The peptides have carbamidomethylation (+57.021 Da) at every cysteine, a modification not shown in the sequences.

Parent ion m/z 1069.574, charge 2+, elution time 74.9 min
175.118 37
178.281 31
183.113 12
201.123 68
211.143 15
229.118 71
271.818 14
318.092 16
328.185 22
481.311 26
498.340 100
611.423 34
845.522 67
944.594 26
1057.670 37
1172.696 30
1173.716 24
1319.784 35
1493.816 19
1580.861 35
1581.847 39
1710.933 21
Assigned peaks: {"175.118": "y1", "498.340": "y4", "611.423": "y5", "845.522": "y7", "944.594": "y8", "1057.670": "y9", "1172.696": "y10", "1319.784": "y11", "1493.816": "y13", "1580.861": "y14", "229.118": "b2", "328.185": "b3", "481.311": "y4-NH3", "201.123": "a2", "211.143": "internal IP"}
Suggested sequence: DIVTESSSFDLVSFIPLLR
Estimated probability: 99%
Mods: none | Chemical formula: C98H156N22O31 | Monoisotopic mass: 2137.1307 Da | Backbone bonds with an ion: 12 of 18 | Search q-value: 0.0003 | Measured neutral mass: 2137.133 Da

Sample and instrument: The sample: organism: Dichocoenia stokesii; material: coral nubbin (tissue with skeleton). The proteins had been digested by trypsin. MS instrument: Orbitrap Fusion Lumos.